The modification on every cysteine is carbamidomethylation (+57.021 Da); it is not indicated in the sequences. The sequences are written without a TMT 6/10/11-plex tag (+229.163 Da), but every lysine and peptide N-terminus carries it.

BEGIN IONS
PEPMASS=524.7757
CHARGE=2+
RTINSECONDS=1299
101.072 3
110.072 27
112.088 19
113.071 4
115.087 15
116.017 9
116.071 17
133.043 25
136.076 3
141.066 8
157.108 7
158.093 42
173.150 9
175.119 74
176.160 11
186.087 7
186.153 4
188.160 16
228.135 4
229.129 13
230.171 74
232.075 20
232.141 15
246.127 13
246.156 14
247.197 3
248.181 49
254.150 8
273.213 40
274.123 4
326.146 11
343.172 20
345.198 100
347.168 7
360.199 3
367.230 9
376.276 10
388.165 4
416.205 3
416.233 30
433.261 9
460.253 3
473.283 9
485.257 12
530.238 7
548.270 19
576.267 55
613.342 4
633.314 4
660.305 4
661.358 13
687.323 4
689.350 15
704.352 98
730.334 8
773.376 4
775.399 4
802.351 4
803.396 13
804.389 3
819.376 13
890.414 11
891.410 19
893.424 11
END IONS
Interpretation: DACLNAR [99%]
Monoisotopic mass: 1047.5334 Da; Matched intensity: 64%; From protein: Sarcoplasmic/endoplasmic reticulum calcium ATPase 2 (Atp2a2, O55143); Residues: 667-673; Order not shown by the fragments: none
Annotated peaks:
112.088,imm R-NH3
133.043,imm C(cam)
157.108,y1-H2O
158.093,y1-NH3
175.119,y1
186.087,int NA
228.135,int LN
229.129,y2-NH3
230.171,tag ion
232.075,int AC
246.127,int CL-CO
246.156,y2
274.123,int CL
343.172,y3-NH3
345.198,b1
360.199,y3
388.165,int CLN
416.233,b2
473.283,y4
548.270,a3
576.267,b3
633.314,y5
661.358,a4
687.323,y6-NH3
689.350,b4
704.352,y6
775.399,a5
803.396,b5

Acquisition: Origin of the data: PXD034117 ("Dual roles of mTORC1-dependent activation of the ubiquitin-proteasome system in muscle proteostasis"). The sample was prepared from Mus musculus. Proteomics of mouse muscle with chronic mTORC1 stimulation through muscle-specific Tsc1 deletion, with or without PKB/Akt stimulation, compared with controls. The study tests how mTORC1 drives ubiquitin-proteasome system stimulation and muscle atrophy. The digesting enzyme was trypsin. Note that the instrument was Q Exactive HF.